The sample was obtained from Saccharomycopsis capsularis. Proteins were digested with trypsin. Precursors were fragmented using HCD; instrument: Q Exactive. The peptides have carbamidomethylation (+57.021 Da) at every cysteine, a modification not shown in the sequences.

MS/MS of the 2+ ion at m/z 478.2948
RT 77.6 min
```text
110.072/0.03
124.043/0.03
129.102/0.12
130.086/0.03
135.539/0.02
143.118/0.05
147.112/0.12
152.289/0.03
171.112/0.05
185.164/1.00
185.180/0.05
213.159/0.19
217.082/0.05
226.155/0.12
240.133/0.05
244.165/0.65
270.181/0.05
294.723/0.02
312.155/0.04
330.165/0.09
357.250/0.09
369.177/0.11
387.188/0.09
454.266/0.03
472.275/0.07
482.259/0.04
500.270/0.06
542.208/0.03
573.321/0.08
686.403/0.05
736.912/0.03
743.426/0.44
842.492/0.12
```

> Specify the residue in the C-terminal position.
That is lysine (K).

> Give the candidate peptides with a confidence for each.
{"LGVLEISPK": "firm, 98%"}

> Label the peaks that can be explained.
y1 147.11, y2 244.17, y5 573.32, y6 686.40, y8 842.49, b2 171.11, b3 270.18, y1-H2O 129.10, y1-NH3 130.09, y2-H2O 226.16, a2 143.12, int. EIS-H2O 312.16, int. EIS 330.17

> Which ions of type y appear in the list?
y1, y2, y5, y6 and y8.

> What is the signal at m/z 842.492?
m/z 842.492 is identified as y8, representing the last 8 residues (GVLEISPK), charge 1+.

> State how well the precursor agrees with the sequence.
The theoretical m/z is 478.2948, which gives an error of +0.1 ppm.

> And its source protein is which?
S16a (DASC09_011340, A0AAV5QHH3, Saccharomycopsis crataegensis), residues 111 to 119.